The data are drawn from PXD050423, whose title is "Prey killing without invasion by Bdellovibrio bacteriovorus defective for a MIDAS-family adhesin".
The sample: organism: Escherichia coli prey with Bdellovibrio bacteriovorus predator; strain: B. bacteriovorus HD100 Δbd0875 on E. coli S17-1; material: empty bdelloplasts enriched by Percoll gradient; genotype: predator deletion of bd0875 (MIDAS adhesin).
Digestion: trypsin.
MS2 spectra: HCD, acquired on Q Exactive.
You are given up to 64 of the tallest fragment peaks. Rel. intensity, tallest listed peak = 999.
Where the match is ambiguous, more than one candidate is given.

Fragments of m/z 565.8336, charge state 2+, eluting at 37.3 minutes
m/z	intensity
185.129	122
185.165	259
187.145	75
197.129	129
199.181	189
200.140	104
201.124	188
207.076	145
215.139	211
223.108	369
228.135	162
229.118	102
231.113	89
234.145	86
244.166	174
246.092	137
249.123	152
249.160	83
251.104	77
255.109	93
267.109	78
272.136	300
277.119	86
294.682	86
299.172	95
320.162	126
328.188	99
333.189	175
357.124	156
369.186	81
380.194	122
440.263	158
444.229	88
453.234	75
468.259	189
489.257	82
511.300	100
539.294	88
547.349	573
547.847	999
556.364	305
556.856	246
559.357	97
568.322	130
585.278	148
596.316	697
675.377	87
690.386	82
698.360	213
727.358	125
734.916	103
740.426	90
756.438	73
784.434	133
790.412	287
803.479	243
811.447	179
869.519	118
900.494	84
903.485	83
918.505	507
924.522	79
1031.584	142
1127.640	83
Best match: unassigned